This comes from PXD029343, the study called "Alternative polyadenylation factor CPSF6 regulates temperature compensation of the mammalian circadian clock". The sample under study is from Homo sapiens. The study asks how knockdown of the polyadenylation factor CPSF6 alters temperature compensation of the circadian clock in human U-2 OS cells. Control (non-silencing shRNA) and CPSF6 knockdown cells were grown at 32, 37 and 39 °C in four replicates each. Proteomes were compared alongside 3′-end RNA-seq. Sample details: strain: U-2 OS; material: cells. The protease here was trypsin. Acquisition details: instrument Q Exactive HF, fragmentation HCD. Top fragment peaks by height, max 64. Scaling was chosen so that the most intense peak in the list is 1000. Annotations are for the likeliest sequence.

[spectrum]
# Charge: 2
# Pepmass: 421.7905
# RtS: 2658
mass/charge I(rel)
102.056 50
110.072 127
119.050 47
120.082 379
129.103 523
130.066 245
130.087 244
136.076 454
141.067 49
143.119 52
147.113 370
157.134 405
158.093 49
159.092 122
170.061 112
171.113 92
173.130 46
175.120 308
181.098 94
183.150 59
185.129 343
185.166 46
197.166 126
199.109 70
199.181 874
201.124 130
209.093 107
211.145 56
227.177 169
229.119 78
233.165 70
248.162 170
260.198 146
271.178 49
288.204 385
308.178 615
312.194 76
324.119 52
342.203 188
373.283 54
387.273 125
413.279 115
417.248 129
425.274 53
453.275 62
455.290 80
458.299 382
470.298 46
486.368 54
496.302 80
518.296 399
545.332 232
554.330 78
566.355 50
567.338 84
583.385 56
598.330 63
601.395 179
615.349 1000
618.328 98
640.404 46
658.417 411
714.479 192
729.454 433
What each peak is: 129.103 [y1-18], 147.113 [y1], 130.087 [y1-17], 714.479 [y6], 601.395 [y5], 260.198 [y2], 413.279 [parent-17^2+], 453.275 [b4-17], 583.385 [b5], 486.368 [y4], 373.283 [y3], 566.355 [b5-17], 470.298 [b4]
Hits:
1. KIDILLK (prob. 75%)
2. DLIKILK (prob. 5%)
3. KVLELLK (prob. 5%)